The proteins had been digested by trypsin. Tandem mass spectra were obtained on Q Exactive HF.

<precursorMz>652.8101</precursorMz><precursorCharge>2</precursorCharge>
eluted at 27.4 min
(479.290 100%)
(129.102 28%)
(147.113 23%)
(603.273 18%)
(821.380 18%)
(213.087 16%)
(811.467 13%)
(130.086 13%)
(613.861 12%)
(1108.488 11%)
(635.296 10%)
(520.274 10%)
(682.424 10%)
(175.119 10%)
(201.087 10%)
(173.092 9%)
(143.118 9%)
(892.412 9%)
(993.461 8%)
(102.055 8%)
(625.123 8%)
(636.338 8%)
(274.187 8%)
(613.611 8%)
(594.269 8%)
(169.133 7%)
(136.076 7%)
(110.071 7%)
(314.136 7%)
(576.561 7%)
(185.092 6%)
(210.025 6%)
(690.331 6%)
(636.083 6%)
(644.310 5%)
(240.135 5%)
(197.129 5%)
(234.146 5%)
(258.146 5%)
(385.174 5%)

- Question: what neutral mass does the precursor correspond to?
  M = (m/z − 1.00728) × 2 = 1303.606 Da.

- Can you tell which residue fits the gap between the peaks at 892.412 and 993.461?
  The gap is 101.049, which matches threonine (T), residue mass 101.048.

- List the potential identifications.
  - VPDTAWDGTQSK: 0.99

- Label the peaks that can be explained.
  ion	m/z
y1-18	129.102
y1	147.113
y11^2	603.273
y7	821.380
y1-17	130.086
y10	1108.488
y6	635.296
y5	520.274
y8	892.412
y9	993.461
y11-18^2	594.269
a2	169.133
int PDT	314.136
b2	197.129
y2	234.146
int PDTA	385.174

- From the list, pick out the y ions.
  y1, y2, y5, y6, y7, y8, y9, y10 and y11.

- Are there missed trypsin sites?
  Missed cleavages: none.

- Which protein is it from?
  Spectrin beta chain (Sptbn2, Q68FG2), residues 2118 to 2129.